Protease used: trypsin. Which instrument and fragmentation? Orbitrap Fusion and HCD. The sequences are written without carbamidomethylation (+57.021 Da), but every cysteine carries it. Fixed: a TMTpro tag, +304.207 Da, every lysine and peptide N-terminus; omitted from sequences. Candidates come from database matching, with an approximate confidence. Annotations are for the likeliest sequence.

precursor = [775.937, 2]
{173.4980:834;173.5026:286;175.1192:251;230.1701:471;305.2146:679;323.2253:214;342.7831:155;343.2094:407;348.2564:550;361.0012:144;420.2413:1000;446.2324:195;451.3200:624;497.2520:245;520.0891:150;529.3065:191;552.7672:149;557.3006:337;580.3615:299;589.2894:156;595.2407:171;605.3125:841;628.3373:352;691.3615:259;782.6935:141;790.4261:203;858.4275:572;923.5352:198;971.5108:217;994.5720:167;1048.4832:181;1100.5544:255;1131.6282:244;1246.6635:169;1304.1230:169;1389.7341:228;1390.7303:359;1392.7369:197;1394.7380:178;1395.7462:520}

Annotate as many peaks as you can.
intact tag	305.2146
b1+	420.2413
y1+	451.3200
a2+	529.3065
b2+	557.3006
y2+	580.3615
b3+	628.3373
b5+	858.4275
y5+	923.5352
b6+	971.5108
y6+	994.5720
b7+	1100.5544
y7+	1131.6282

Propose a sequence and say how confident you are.
DHATEIEK
Confidence: 0.99

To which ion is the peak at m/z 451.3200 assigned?
That's y1+ at m/z 451.3200, in other words the last residue (K), charge 1+.

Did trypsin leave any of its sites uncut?
Zero.